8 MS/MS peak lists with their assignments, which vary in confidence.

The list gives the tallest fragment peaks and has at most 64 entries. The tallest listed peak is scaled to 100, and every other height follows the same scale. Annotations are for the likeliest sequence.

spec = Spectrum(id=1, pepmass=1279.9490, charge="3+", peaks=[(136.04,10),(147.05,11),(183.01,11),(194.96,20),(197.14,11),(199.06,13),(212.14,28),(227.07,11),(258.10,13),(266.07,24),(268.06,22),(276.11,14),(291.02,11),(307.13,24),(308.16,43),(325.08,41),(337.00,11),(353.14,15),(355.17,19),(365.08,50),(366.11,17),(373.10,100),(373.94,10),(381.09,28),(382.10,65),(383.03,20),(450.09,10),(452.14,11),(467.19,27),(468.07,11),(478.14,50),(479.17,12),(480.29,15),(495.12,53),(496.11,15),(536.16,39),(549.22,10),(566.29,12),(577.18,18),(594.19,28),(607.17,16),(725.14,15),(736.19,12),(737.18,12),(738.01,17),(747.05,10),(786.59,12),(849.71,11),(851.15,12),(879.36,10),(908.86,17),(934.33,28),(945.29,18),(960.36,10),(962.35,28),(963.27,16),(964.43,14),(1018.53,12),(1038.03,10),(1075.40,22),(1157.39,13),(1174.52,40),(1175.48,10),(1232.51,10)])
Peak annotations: nothing assigned
Likeliest peptide: no reliable match

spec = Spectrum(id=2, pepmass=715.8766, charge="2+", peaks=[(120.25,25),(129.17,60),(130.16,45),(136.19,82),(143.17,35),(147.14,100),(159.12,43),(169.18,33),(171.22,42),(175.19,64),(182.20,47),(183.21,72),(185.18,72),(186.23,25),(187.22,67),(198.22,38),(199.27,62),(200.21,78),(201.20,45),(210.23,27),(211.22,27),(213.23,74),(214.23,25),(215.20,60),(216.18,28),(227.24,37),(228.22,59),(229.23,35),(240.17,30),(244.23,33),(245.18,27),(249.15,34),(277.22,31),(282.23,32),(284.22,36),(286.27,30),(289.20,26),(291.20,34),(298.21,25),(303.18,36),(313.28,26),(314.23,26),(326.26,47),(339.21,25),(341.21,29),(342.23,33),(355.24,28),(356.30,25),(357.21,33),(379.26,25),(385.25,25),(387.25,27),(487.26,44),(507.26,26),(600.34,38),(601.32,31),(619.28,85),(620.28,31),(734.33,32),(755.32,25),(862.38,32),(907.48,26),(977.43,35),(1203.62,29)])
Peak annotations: nothing assigned
Likeliest peptide: none found

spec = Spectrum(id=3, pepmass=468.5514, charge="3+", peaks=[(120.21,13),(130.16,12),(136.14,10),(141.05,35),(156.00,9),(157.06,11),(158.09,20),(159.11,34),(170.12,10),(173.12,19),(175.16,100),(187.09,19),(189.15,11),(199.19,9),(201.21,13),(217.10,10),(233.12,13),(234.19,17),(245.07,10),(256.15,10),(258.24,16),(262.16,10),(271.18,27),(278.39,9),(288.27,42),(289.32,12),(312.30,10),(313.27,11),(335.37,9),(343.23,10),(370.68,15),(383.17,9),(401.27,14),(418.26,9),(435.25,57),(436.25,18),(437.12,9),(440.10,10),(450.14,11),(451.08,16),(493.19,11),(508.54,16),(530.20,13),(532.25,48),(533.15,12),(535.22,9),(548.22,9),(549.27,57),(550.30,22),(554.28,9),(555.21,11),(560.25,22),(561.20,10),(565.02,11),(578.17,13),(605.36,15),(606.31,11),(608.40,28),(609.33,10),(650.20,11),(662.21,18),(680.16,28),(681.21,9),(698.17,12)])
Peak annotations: 175.16 is y_1+, 288.27 is y_2+, 435.25 is y_3+, 549.27 is y_4+, 383.17 is y_6++, 532.25 is y_4-NH3+, 271.18 is b_5-H3PO4++ or y_2-NH3+, 120.21 is immonium F, 436.25 is y_3+ iso1, 533.15 is y_4-NH3+ iso1, 550.30 is y_4+ iso1
Likeliest peptide: (ac)-KICT(ph)ASENFLR
Reliability: 50%
Next best: (ac)-KICTAS(ph)ENFLR (prob. 45%)
Same sequence; the site is what is uncertain.

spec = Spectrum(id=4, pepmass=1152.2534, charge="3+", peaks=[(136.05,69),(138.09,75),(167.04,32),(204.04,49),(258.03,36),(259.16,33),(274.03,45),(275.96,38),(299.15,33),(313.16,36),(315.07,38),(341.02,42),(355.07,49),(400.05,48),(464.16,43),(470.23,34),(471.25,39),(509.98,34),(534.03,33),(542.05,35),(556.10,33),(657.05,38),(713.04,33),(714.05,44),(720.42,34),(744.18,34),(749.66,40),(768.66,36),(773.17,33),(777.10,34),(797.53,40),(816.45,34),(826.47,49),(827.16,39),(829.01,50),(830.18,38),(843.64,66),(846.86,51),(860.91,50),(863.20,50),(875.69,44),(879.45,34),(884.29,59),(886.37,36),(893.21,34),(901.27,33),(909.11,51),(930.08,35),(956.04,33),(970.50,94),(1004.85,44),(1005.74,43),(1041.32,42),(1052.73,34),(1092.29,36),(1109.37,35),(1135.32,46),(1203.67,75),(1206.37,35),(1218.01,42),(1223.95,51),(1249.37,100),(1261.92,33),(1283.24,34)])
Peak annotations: nothing assigned
Likeliest peptide: no peptide assigned

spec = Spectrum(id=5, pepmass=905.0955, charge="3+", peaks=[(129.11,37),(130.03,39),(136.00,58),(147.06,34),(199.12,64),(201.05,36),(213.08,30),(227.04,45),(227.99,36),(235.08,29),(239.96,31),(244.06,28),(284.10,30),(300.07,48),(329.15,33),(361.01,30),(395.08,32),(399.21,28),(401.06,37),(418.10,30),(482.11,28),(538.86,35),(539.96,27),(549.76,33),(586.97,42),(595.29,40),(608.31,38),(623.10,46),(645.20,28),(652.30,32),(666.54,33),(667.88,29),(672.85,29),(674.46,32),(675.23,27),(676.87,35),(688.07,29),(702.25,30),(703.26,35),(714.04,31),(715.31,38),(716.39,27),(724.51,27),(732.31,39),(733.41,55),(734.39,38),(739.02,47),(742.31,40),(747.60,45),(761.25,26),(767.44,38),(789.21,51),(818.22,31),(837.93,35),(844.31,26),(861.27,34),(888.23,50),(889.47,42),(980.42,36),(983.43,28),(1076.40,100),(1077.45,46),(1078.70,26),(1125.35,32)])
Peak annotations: nothing assigned
Likeliest peptide: no reliable match

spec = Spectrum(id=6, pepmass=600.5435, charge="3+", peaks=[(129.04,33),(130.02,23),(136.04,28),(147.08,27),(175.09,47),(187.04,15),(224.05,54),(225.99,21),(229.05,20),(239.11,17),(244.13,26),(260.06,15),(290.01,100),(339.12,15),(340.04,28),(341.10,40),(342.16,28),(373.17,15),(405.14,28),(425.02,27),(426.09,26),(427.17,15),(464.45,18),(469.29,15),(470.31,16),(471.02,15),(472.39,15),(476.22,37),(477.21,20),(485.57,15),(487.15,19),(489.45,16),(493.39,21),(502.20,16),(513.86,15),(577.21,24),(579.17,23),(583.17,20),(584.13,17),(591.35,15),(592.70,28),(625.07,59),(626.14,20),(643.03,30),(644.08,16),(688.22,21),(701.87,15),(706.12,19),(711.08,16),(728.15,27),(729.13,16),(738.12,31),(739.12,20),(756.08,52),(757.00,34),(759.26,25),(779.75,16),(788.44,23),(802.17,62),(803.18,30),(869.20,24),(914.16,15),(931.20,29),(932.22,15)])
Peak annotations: nothing assigned
Likeliest peptide: no peptide assigned

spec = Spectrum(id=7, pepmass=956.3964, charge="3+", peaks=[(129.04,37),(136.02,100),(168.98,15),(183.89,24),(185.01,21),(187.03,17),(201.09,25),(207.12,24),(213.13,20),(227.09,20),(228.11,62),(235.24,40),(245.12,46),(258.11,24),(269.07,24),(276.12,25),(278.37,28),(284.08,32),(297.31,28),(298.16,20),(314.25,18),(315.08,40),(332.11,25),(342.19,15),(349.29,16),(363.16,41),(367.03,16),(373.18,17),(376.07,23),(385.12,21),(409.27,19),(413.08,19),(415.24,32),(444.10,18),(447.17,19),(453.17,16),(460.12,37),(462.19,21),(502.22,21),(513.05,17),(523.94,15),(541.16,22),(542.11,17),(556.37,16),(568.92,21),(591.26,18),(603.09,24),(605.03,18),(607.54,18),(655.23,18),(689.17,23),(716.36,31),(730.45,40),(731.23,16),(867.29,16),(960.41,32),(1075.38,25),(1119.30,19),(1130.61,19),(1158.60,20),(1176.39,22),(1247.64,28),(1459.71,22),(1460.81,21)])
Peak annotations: nothing assigned
Likeliest peptide: unidentified

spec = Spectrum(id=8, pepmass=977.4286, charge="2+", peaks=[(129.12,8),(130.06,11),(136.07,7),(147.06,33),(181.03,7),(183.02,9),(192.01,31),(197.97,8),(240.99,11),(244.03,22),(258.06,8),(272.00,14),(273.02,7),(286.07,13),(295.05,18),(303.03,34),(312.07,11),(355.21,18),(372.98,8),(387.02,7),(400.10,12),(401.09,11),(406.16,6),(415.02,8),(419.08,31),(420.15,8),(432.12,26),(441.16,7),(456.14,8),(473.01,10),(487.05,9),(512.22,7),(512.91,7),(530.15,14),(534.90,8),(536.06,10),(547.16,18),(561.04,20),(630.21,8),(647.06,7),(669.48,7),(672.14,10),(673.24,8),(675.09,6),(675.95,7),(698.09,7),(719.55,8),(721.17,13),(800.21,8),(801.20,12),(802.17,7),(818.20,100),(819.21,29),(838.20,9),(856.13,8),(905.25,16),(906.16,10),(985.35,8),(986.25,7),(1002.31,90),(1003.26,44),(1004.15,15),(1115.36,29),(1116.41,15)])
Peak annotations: nothing assigned
Likeliest peptide: unknown

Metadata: Taxon: Mus musculus. Instrument used: Orbitrap Fusion Lumos. Fragment tolerance: 0.5 m/z.